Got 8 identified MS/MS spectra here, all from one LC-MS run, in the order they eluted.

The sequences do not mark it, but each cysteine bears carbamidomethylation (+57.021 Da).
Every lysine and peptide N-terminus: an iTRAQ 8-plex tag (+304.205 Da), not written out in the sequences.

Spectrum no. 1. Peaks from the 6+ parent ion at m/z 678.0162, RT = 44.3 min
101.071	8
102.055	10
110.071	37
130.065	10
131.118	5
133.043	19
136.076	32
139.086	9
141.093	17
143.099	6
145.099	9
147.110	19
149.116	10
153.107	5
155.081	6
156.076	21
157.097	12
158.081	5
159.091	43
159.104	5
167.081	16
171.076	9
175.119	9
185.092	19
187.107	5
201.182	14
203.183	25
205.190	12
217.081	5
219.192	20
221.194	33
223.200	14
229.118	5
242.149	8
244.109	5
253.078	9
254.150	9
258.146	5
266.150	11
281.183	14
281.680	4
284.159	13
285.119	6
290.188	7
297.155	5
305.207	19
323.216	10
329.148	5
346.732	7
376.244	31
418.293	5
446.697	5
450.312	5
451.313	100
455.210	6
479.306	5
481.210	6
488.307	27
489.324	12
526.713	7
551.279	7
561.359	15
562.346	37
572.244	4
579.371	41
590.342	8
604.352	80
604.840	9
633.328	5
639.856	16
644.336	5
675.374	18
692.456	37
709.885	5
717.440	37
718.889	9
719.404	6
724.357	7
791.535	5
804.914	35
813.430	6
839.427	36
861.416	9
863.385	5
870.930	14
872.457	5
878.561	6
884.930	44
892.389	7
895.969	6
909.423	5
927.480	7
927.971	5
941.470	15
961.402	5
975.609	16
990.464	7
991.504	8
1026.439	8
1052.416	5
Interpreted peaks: 451.313: y(1), 579.371: y(2), 290.188: y(2) 2+, 692.456: y(3), 346.732: y(3) 2+, 791.535: y(4), 878.561: y(5), 975.609: y(6), 488.307: y(6) 2+, 376.244: b(1), 489.324: b(2), 604.352: b(3), 717.440: b(4), 639.856: b(10) 2+, 675.374: b(11) 2+, 718.889: b(12) 2+, 804.914: b(14) 2+, 884.930: b(15) 2+, 941.470: b(16) 2+, 561.359: y(2)-H2O, 562.346: y(2)-NH3, 281.680: y(2)-NH3 2+, 479.306: y(6)-H2O 2+, 709.885: b(12)-H2O 2+, 157.097: PS-CO internal, 167.081: PS-H2O internal, 185.092: PS internal, 187.107: VS internal, 217.081: SE internal, 229.118: ID internal, 242.149: LQ internal, 244.109: GW internal, 266.150: PSV-H2O internal, 284.159: PSV internal, 297.155: PAQ internal, 101.071: Imm-Q, 102.055: Imm-E, 110.071: Imm-H, 133.043: Imm-C(cam), 159.091: Imm-W
Peptide call: AIDIPAQGHAASGDCIVSGWGTTSEGGSTPSVLQK
Estimated confidence: fairly high, 90%

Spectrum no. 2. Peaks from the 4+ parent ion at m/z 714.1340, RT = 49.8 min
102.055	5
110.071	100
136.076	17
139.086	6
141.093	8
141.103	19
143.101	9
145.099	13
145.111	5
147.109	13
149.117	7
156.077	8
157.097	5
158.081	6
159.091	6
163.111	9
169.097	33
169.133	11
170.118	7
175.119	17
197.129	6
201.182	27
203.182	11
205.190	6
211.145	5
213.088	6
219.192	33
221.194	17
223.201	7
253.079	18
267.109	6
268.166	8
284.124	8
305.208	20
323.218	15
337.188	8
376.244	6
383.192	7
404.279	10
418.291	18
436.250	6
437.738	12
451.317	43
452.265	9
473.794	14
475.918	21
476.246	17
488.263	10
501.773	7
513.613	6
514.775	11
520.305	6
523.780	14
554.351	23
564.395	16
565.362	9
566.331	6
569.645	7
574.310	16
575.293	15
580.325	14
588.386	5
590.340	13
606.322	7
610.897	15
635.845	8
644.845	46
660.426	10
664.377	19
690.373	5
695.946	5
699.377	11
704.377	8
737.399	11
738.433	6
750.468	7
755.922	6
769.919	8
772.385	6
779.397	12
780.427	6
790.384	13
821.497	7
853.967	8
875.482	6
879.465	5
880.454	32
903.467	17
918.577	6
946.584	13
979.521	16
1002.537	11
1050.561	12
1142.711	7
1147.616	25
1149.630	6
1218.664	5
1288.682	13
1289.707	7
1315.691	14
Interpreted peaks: 175.119: y(1), 664.377: y(5), 779.397: y(6), 880.454: y(7), 979.521: y(8), 1050.561: y(9), 1147.616: y(10), 574.310: y(10) 2+, 1218.664: y(11), 1315.691: y(12), 404.279: b(1), 590.340: b(3), 737.399: b(4), 437.738: b(5) 2+, 488.263: b(6) 2+, 523.780: b(7) 2+, 580.325: b(8) 2+, 1288.682: b(9), 644.845: b(9) 2+, 475.918: b(10) 3+, 769.919: b(11) 2+, 513.613: b(11) 3+, 853.967: b(13) 2+, 569.645: b(13) 3+, 514.775: b(7)-H2O 2+, 635.845: b(9)-H2O 2+, 704.377: b(10)-H2O 2+, 268.166: PAV internal, 337.188: PAPA internal, 102.055: Imm-E, 110.071: Imm-H, 136.076: Imm-Y
Peptide call: VGEFHTALEHLPAPAVTDNVYIR
Estimated confidence: high, 99%

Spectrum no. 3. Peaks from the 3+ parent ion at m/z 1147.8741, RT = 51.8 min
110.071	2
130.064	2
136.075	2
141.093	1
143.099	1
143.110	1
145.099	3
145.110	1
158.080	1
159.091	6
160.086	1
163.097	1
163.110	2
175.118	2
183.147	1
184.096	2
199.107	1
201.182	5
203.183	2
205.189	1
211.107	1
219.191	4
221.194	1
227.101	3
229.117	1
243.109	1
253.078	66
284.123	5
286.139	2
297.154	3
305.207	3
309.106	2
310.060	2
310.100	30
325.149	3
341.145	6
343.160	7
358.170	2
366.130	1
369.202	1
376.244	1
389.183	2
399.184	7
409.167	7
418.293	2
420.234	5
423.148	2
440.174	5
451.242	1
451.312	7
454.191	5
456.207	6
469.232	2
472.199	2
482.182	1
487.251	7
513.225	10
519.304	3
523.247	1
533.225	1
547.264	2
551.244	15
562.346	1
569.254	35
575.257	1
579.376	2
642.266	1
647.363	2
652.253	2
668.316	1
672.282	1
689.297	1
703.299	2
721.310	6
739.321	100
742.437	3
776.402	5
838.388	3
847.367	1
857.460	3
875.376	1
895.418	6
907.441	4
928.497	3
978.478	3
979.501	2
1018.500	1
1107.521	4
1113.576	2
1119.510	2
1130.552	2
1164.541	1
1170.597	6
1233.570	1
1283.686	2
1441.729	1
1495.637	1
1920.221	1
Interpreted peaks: 451.312: y(1), 579.376: y(2), 742.437: y(3), 857.460: y(4), 928.497: y(5), 1113.576: y(7), 1170.597: y(8), 1283.686: y(9), 420.234: b(1), 519.304: b(2), 647.363: b(3), 776.402: b(4), 907.441: b(5), 978.478: b(6), 1107.521: b(7), 1164.541: b(8), 1495.637: b(11), 562.346: y(2)-NH3, 1233.570: b(9)-H2O, 136.075: Imm-Y, 159.091: Imm-W
Peptide call: DVQEMAEGSEDDGFWSALGGQADYQK
Estimated confidence: fairly high, 90%

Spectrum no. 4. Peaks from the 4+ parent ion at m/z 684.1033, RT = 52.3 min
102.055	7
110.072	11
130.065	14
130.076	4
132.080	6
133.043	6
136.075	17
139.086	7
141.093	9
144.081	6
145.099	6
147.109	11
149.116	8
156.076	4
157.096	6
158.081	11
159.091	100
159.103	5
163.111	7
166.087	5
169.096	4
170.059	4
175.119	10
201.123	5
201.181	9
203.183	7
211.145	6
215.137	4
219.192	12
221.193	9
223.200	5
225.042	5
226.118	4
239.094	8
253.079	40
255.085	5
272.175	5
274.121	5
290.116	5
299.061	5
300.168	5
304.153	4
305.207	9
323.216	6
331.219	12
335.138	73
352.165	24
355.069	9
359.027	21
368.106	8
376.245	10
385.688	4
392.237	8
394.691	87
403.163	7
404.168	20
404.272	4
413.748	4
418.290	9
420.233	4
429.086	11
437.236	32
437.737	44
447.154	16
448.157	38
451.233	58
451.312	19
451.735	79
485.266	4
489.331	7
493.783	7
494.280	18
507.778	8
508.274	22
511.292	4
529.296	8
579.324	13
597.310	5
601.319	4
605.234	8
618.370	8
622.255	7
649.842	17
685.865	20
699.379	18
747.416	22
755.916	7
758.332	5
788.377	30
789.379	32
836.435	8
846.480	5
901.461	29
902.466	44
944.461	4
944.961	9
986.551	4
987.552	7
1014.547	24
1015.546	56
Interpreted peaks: 175.119: y(1), 331.219: y(2), 413.748: y(7) 2+, 649.842: y(12) 2+, 699.379: y(13) 2+, 755.916: y(14) 2+, 944.461: y(17) 2+, 376.245: b(1), 489.331: b(2), 618.370: b(3), 747.416: b(4), 846.480: b(5), 597.310: y(5)-NH3, 102.055: Imm-E, 133.043: Imm-C(cam), 944.961: y(17) 2+ isotope
Peptide call: ALEEVGCCIVGQTADIVPADRR
Estimated confidence: fairly high, 90%

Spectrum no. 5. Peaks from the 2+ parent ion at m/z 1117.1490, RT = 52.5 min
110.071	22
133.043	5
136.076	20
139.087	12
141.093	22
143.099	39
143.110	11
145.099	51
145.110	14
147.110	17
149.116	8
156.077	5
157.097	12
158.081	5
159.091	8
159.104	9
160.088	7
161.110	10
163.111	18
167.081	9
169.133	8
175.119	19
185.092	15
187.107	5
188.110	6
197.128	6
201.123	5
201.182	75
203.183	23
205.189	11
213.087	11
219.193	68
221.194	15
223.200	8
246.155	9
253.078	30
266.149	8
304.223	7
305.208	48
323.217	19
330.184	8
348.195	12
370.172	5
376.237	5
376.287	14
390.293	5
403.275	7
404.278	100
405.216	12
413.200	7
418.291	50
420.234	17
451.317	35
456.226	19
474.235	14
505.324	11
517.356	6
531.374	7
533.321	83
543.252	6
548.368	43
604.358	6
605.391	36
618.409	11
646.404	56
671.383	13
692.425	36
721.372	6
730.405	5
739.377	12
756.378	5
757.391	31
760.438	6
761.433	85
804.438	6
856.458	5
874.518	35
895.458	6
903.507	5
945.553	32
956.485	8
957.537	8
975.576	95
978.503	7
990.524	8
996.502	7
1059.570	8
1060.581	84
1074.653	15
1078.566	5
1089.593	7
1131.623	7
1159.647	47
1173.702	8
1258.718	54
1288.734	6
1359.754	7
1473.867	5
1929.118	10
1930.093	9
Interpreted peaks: 451.317: y(1), 548.368: y(2), 605.391: y(3), 692.425: y(4), 975.576: y(7), 1074.653: y(8), 1173.702: y(9), 1288.734: y(10), 404.278: b(1), 533.321: b(2), 646.404: b(3), 761.433: b(4), 874.518: b(5), 945.553: b(6), 1060.581: b(7), 1159.647: b(8), 1258.718: b(9), 671.383: y(11)-H2O 2+, 376.287: a(1), 505.324: a(2), 618.409: a(3), 157.097: PS-CO internal, 167.081: PS-H2O internal, 169.133: VP-CO internal, 185.092: PS internal, 187.107: SV internal, 197.128: VP internal
Peptide call: VELDLADVVPSVSGPK
Estimated confidence: high, 99%

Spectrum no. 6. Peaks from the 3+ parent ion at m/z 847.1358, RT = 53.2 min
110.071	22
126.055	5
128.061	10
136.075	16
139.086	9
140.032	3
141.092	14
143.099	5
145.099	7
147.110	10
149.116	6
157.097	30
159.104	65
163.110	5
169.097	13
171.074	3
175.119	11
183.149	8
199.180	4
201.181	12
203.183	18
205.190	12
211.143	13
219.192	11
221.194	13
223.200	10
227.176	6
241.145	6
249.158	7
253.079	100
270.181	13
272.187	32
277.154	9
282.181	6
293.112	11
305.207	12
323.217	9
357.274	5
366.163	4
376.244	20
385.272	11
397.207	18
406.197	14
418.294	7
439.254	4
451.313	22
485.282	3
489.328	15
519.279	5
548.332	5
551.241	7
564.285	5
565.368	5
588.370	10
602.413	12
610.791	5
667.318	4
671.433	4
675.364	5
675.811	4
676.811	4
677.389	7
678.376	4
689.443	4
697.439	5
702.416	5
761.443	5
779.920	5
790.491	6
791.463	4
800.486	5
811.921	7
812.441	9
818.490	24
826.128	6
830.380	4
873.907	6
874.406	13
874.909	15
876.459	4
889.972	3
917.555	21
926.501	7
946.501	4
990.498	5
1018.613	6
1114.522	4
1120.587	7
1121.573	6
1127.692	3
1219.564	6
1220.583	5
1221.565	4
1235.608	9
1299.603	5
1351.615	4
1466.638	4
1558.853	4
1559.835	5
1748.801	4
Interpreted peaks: 175.119: y(1), 761.443: y(6), 876.459: y(7), 990.498: y(8), 564.285: y(9) 2+, 1299.603: y(11), 811.921: y(14) 2+, 376.244: b(1), 489.328: b(2), 602.413: b(3), 689.443: b(4), 818.490: b(5), 917.555: b(6), 1127.692: b(8), 889.972: b(14) 2+, 946.501: b(15) 2+, 485.282: y(4)-CH4SO, 926.501: y(8)-CH4SO, 1120.587: y(10)-CH4SO, 1235.608: y(11)-CH4SO, 779.920: y(14)-CH4SO 2+, 671.433: b(4)-H2O, 800.486: b(5)-H2O, 790.491: a(5), 110.071: Imm-H
Peptide call: AILSEVPLIDGHNDLVM(+15.99)NIR
Estimated confidence: high, 99%

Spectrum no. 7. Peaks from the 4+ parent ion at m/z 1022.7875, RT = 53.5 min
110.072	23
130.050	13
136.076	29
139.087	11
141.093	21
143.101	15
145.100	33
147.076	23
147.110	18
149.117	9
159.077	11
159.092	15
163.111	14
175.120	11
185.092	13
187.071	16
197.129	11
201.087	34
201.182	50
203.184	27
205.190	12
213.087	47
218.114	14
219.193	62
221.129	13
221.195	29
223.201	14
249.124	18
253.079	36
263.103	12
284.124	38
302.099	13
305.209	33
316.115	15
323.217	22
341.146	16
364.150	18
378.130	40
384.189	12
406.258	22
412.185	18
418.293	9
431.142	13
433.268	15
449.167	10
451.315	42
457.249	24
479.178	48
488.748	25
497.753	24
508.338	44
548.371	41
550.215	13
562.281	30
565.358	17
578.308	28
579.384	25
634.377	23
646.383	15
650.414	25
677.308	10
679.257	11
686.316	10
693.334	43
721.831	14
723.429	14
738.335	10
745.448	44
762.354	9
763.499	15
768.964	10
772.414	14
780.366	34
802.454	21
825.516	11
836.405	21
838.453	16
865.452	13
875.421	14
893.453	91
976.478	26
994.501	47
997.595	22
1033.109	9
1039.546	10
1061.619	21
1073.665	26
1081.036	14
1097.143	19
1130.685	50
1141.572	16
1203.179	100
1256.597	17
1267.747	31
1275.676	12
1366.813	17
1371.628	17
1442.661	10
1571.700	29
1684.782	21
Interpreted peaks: 451.315: y(1), 508.338: y(2), 579.384: y(3), 650.414: y(4), 763.499: y(5), 1073.665: y(9), 1130.685: y(10), 1267.747: y(11), 634.377: y(11) 2+, 1366.813: y(12), 768.964: y(14) 2+, 825.516: y(15) 2+, 646.383: y(18) 3+, 997.595: y(19) 2+, 1033.109: y(20) 2+, 1061.619: y(21) 2+, 1097.143: y(22) 2+, 1203.179: y(24) 2+, 802.454: y(24) 3+, 406.258: b(1), 578.308: b(3), 762.354: b(5)-NH3, 976.478: b(7)-NH3, 284.124: PDA internal, 302.099: DDA internal, 316.115: DAE internal, 341.146: PDAG internal, 364.150: TFD internal, 378.130: FDD internal, 412.185: PDAGA internal, 431.142: DDAE internal, 449.167: FDDA internal, 479.178: TFDD internal, 110.072: Imm-H
Peptide call: TGDNSITFDDAELPDAGAGSTVLAVVHGPGGVLAAGK
Estimated confidence: high, 99%

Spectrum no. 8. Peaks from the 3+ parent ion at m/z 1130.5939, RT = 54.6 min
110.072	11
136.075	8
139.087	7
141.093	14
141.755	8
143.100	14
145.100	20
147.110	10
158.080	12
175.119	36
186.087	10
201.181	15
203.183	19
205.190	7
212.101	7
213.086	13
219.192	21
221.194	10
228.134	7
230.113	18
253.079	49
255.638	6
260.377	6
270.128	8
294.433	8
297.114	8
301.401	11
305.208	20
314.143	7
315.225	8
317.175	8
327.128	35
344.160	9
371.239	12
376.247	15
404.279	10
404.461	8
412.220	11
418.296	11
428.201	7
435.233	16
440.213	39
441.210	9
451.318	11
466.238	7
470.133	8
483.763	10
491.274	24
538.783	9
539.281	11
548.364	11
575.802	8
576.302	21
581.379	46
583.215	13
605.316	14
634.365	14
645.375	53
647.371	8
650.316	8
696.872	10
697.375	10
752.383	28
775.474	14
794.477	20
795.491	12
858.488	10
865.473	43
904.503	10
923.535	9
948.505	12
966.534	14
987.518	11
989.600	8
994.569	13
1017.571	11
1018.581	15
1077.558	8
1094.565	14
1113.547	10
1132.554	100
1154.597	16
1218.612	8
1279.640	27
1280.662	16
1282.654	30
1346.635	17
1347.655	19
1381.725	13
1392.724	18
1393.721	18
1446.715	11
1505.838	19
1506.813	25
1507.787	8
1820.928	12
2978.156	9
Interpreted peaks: 175.119: y(1), 435.233: y(3), 645.375: y(5), 858.488: y(8), 987.518: y(9), 1218.612: y(11), 1346.635: y(13), 1507.787: y(28) 2+, 376.247: b(1), 491.274: b(2), 605.316: b(3), 752.383: b(4), 865.473: b(5), 966.534: b(6), 1094.565: b(7), 1279.640: b(9), 1392.724: b(10), 1505.838: b(11), 371.239: y(3)-CH4SO, 994.569: y(10)-CH4SO, 1154.597: y(11)-CH4SO, 1282.654: y(13)-CH4SO, 1381.725: y(14)-CH4SO, 1820.928: y(18)-CH4SO, 948.505: b(6)-H2O, 1077.558: b(7)-NH3, 228.134: VGA internal, 314.143: QGQ internal, 327.128: PDN internal, 440.213: LPDN internal, 539.281: PDNLV internal, 1393.721: b(10) isotope
Peptide call: ADNFLTQGQLLPDNLVGACAEGGVPIIM(+15.99)R
Estimated confidence: high, 99%

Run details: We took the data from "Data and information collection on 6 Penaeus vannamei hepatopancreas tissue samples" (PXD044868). Source organism: Penaeus vannamei. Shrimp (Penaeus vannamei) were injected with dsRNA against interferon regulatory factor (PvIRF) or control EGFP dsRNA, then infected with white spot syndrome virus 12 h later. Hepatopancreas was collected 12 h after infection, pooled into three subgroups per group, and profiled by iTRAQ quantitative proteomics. Recorded for this sample: material: hepatopancreas; treatment: white spot syndrome virus infection; time: 12 h post infection. Protease used: trypsin. Recorded on Q Exactive HF.